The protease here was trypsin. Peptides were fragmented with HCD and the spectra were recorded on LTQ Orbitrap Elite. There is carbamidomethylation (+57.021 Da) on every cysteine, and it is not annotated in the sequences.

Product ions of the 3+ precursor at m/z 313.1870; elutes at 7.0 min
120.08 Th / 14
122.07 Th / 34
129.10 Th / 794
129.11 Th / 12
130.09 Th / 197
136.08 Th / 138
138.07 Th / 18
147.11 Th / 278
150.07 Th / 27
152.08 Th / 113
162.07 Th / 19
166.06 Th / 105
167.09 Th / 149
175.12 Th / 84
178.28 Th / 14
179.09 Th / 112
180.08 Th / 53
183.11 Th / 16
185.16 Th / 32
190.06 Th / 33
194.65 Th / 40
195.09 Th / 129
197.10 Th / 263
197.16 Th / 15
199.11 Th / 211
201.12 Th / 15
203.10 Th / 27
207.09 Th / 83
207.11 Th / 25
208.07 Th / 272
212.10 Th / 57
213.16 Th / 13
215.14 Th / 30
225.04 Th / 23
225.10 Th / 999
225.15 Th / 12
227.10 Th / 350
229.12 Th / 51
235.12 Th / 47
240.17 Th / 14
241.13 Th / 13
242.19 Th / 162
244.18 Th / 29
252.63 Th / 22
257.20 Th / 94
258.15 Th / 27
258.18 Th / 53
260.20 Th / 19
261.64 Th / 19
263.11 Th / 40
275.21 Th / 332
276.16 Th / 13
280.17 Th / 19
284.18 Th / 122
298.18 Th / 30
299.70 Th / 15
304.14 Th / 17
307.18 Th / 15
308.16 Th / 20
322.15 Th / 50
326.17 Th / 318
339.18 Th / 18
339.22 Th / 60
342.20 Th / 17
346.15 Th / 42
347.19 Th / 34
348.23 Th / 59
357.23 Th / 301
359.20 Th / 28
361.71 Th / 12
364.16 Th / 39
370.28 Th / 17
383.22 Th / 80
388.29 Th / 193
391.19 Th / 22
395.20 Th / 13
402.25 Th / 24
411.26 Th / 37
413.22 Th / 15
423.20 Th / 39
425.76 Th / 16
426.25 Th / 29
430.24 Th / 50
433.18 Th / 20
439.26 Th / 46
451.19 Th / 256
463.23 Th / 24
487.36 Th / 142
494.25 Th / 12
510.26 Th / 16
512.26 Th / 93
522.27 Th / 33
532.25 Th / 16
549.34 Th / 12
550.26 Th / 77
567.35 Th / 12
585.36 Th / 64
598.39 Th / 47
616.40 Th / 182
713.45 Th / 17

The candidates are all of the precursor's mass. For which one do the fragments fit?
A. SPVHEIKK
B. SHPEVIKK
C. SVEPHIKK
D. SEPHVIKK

The answer is B. The number of matched b and y ions is 6 for A, 14 for B, 6 for C and 9 for D.

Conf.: very strong
Annotated peaks:
147.11  y1
275.21  y2
388.29  y3
194.65  y3^2
487.36  y4
244.18  y4^2
616.40  y5
713.45  y6
357.23  y6^2
425.76  y7^2
284.18  y7^3
225.10  b2
322.15  b3
451.19  b4
550.26  b5
129.10  y1-H2O
130.09  y1-NH3
257.20  y2-H2O
258.18  y2-NH3
370.28  y3-H2O
598.39  y5-H2O
299.70  y5-H2O^2
348.23  y6-H2O^2
207.09  b2-H2O
304.14  b3-H2O
433.18  b4-H2O
532.25  b5-H2O
197.10  a2
423.20  a4
522.27  a5
307.18  precursor-H2O^3
185.16  int VI-CO
199.11  int PE-CO
201.12  int EV-CO
213.16  int VI
227.10  int PE
229.12  int EV
235.12  int HP
242.19  int IK
308.16  int PEV-H2O
326.17  int PEV
342.20  int EVI
346.15  int HPE-H2O
364.16  int HPE
439.26  int PEVI
463.23  int HPEV
567.35  int PEVIK